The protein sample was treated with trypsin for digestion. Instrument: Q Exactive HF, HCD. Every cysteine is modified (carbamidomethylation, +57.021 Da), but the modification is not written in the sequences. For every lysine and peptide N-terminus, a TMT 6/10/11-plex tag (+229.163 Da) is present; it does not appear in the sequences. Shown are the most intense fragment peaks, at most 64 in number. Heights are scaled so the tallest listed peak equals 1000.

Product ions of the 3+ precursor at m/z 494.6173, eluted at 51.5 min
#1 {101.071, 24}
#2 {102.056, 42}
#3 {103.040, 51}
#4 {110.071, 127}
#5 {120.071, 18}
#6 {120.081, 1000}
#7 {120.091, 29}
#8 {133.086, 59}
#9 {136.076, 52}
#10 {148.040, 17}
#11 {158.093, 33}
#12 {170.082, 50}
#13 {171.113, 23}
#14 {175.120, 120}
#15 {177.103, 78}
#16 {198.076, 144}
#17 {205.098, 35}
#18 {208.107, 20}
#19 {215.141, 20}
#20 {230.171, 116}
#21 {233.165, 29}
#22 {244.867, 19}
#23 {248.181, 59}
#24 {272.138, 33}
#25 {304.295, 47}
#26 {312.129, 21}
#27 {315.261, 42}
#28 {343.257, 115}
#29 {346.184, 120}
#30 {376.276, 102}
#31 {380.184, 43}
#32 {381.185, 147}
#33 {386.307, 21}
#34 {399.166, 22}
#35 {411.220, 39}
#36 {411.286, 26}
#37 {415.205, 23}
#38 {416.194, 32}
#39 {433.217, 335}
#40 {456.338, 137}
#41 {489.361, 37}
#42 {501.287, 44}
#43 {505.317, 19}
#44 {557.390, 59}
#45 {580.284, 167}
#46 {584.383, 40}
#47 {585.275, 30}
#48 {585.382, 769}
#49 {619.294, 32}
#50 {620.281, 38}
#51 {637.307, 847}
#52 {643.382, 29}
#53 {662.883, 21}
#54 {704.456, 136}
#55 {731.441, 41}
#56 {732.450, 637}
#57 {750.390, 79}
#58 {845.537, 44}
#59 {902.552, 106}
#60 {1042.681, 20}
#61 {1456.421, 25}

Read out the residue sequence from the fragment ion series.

A precursor at m/z 494.6173 with charge 3+ means a neutral mass of 1480.830 Da.

We read the y series from the C-terminus, starting from water plus a proton (19.018):
y1 175.120: +156.102 = R
y3 346.184: +171.064 = tentatively G + N, order unknown
y4 433.217: +87.033 = S
y5 580.284: +147.067 = F
y6 637.307: +57.023 = G
y7 750.390: +113.083 = L/I
Interval from the last y ion to the full peptide (MH+): 731.45 = a stretch of undetermined residues

Reading the b ions from the N-terminus, with a proton (1.007) as the start:
b1 343.257: +342.250 = L/I with the terminal +229.16
b2 456.338: +113.081 = L/I
b3 585.382: +129.044 = E
b4 732.450: +147.068 = F
b5 845.537: +113.087 = L/I
b6 902.552: +57.015 = G

Partial sequence: LLEFLGFS{171.064}R. Leu and Ile weigh the same, so both are written L.

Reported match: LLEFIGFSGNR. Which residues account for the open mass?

Gap 171.064 -> GN (171.064)
Calculated mass 1480.824 Da; observed 1480.830 Da.

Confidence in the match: firm
Assigned peaks:
y1: 175.120
y3: 346.184
y4: 433.217
y5: 580.284
y6: 637.307
y7: 750.390
b1: 343.257
b2: 456.338
b3: 585.382
b4: 732.450
b5: 845.537
b6: 902.552
y1-17: 158.093
y2-17: 272.138
y4-18: 415.205
y4-17: 416.194
y4-18^2: 208.107
y6-18: 619.294
y6-17: 620.281
a1: 315.261
a3: 557.390
a4: 704.456
int(IG): 171.113
int(GF-28): 177.103
int(GF): 205.098
imm. E: 102.056
imm. F: 120.081
cleaved tag: 230.171